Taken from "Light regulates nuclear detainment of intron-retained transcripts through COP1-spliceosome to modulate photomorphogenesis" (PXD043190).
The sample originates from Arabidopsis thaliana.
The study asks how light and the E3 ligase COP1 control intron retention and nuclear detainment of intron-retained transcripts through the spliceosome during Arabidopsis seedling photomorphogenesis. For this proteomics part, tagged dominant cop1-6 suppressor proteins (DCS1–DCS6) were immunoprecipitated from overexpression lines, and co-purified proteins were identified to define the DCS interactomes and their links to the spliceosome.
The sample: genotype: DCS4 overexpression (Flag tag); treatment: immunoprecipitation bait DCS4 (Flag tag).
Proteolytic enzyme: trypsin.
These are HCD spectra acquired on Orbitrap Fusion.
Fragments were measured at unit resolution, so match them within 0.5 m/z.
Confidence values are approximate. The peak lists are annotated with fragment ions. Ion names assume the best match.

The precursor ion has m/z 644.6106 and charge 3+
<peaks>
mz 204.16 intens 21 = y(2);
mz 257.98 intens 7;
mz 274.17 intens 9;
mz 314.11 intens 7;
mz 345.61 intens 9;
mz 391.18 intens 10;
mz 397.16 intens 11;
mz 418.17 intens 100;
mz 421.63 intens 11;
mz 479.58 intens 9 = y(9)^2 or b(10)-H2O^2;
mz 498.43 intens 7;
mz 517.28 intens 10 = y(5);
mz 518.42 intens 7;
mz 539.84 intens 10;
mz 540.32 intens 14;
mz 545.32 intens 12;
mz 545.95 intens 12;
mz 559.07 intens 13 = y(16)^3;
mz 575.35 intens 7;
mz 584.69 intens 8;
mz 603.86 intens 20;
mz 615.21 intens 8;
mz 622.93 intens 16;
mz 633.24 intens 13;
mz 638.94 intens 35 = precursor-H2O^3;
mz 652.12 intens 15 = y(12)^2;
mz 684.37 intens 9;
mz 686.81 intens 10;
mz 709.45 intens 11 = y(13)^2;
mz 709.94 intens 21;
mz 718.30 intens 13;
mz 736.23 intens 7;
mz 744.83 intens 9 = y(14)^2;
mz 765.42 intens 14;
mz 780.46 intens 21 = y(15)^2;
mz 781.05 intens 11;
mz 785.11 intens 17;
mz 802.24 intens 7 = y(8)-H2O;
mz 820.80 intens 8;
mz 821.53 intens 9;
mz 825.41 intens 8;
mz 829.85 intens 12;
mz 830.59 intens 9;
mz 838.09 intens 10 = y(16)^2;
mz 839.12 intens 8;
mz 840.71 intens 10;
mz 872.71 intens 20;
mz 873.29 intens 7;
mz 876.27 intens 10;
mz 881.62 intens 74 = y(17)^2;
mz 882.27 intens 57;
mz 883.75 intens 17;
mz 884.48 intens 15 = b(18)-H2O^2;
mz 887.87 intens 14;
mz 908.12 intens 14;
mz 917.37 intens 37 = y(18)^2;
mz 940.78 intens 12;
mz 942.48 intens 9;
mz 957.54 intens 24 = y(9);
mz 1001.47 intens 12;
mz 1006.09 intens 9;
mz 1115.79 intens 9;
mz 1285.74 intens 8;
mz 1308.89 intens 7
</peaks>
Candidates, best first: {"VASDAADESEHSSEQGQGK": "high"}
Modifications: none | Calculated monoisotopic mass: 1930.8141 Da | Mass error: -2.1 ppm | Explained intensity: 32% | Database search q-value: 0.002 | Order taken from the database: E8-E10, H11-E14, Q15-Q17, G18-K19